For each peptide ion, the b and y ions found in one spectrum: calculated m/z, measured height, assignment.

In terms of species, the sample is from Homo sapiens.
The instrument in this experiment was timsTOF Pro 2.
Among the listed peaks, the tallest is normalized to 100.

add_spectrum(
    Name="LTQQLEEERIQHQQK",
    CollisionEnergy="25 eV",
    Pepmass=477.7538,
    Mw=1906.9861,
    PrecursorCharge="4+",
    peakList=[(215.14,89,"b2"),(275.17,66,"y2"),(471.26,64,"b4"),(533.79,62,"y8^2"),(540.29,82,"y4"),(584.34,11,"b5"),(598.31,62,"y9^2"),(662.83,75,"y10^2"),(719.38,100,"y11^2"),(783.41,42,"y12^2")]
)

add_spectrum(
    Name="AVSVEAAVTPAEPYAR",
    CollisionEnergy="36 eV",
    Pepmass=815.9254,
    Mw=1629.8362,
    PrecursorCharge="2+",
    peakList=[(486.26,32,"b5"),(506.27,52,"y4"),(557.29,100,"b6"),(628.33,49,"b7"),(727.40,61,"b8"),(803.40,44,"y7"),(828.45,42,"b9"),(904.45,85,"y8"),(1003.52,21,"y9"),(1074.56,71,"y10"),(1125.58,43,"b12"),(1145.59,40,"y11"),(1274.64,29,"y12"),(1460.74,29,"y14")]
)

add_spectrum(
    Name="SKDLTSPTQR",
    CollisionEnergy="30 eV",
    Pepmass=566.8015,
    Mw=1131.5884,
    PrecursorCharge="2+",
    peakList=[(216.13,33,"b2"),(331.16,38,"b3"),(404.23,33,"y3"),(444.25,27,"b4"),(501.28,71,"y4"),(545.29,26,"b5"),(588.31,88,"y5"),(632.32,28,"b6"),(689.36,57,"y6"),(802.44,80,"y7"),(917.47,100,"y8")]
)

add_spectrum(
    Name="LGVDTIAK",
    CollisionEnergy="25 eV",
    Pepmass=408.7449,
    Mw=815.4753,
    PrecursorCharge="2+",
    peakList=[(331.23,28,"y3"),(385.21,22,"b4"),(432.28,23,"y4"),(486.26,25,"b5"),(547.31,45,"y5"),(599.34,28,"b6"),(646.38,34,"y6"),(670.38,17,"b7"),(703.40,100,"y7")]
)

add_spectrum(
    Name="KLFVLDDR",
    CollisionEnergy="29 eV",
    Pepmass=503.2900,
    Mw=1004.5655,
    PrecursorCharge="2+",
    peakList=[(290.15,19,"y2"),(389.25,15,"b3"),(405.17,19,"y3"),(488.32,11,"b4"),(518.26,42,"y4"),(601.41,18,"b5"),(617.33,57,"y5"),(716.43,13,"b6"),(764.39,100,"y6"),(831.46,11,"b7"),(877.48,44,"y7")]
)

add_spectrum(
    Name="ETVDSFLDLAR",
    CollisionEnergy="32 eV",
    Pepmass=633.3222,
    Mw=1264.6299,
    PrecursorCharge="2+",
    peakList=[(231.10,32,"b2"),(246.16,35,"y2"),(359.24,35,"y3"),(445.19,14,"b4"),(474.27,41,"y4"),(532.22,33,"b5"),(587.35,100,"y5"),(679.29,10,"b6"),(734.42,60,"y6"),(792.38,22,"b7"),(821.45,90,"y7"),(907.40,17,"b8"),(936.48,56,"y8"),(1035.55,26,"y9"),(1091.53,11,"b10"),(1136.59,7,"y10")]
)